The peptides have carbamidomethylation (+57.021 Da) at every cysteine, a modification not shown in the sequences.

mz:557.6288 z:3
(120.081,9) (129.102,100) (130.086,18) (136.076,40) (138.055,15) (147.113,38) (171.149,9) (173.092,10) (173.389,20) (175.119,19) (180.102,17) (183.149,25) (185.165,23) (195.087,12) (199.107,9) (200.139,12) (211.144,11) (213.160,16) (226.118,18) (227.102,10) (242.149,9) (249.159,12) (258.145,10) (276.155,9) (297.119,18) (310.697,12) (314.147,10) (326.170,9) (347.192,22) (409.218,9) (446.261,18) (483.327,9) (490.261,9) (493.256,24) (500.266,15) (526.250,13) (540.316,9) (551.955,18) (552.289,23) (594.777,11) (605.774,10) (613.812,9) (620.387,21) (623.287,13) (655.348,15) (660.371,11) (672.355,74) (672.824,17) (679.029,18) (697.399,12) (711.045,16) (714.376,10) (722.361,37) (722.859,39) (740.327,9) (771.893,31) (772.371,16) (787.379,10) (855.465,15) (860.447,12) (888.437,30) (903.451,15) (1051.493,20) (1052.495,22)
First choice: KVVVGHYTDPEVAEK (confidence 99%)
Mods: none
Calculated mass: 1669.8675 Da
Precursor error: -1.8 ppm
Intensity explained: 61%
Cleavages seen: 13 of 14
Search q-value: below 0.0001
Observed mass: 1669.865 Da
Fragment annotation: 147.113 [y1] | 276.155 [y2] | 347.192 [y3] | 446.261 [y4] | 672.355 [y6] | 787.379 [y7] | 888.437 [y8] | 1051.493 [y9] | 526.250 [y9(2+)] | 594.777 [y10(2+)] | 623.287 [y11(2+)] | 672.824 [y12(2+)] | 722.361 [y13(2+)] | 771.893 [y14(2+)] | 483.327 [b5] | 620.387 [b6] | 310.697 [b6(2+)] | 500.266 [b9(2+)] | 129.102 [y1-H2O] | 130.086 [y1-NH3] | 258.145 [y2-H2O] | 211.144 [b2-NH3] | 551.955 [parent-NH3(3+)] | 195.087 [int(GH)] | 199.107 [int(PE-CO)] | 227.102 [int(PE)] | 326.170 [int(PEV)] | 136.076 [imm. Y] | 552.289 [parent-NH3(3+) iso1] | 722.859 [y13(2+) iso1] | 1052.495 [y9 iso1]

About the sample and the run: Recorded for this sample: organism: human gut microbiota; material: fecal microbes (stool). The protein sample was treated with trypsin for digestion. Acquired on Orbitrap Fusion with HCD.